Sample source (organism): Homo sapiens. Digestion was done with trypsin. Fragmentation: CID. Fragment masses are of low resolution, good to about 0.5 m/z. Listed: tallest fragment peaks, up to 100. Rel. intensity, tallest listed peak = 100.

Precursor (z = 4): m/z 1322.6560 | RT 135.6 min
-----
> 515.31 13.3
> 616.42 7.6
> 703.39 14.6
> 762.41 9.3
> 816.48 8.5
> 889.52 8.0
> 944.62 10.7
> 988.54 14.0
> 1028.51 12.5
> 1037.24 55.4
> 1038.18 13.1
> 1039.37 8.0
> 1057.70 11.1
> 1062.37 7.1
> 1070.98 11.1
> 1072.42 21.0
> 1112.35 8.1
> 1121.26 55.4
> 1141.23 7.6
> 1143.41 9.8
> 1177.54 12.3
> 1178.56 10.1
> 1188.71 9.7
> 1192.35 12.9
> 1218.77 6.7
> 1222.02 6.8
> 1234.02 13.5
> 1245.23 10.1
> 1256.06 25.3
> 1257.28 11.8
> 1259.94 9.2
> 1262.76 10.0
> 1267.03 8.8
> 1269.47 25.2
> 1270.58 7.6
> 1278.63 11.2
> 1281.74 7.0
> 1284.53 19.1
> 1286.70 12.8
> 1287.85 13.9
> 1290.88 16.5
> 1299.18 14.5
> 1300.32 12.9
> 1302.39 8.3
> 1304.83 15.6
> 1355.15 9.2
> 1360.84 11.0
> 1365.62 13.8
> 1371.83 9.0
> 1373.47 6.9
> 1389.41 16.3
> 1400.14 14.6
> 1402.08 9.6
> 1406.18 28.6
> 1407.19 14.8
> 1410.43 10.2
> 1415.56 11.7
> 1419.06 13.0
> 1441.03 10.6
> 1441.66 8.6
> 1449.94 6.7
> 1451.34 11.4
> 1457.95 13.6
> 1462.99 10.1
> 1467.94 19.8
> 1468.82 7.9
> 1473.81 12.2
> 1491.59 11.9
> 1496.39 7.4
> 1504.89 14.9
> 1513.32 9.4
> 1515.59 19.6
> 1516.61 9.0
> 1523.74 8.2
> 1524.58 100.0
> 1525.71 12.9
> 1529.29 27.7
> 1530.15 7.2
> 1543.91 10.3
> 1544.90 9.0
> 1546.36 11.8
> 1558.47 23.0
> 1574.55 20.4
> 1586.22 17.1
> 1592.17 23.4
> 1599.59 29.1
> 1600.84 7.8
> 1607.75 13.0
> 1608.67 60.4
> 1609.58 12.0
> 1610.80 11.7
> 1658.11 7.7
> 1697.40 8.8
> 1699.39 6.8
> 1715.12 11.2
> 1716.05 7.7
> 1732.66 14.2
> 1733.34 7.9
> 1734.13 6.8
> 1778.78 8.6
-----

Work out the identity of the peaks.
y(4) at 515.31; y(5) at 616.42; y(6) at 703.39; y(7) at 816.48; y(8) at 944.62; y(9) at 1057.70; y(11) at 1304.83; y(13) at 1504.89; y(15) at 1715.12; y(18)++ at 1037.24; y(20)++ at 1121.26; y(21)++ at 1177.54; y(24)++ at 1373.47; b(8) at 1218.77; b(14)++ at 1143.41; b(18)++ at 1410.43; b(19)++ at 1467.94; b(20)++ at 1524.58; b(22)++ at 1608.67; y(11)-H2O at 1286.70; y(14)-NH3 at 1600.84; a(10) at 1449.94; y(17)++ or a(6) at 988.54; y(15) M+1 at 1716.05

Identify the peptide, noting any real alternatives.
1. EWGNK(+304.21)PSDC(+57.02)VPYK(+304.21)DEELYDLPAPC(+57.02)TPLSLSC(+57.02)LQLSTPENR 99%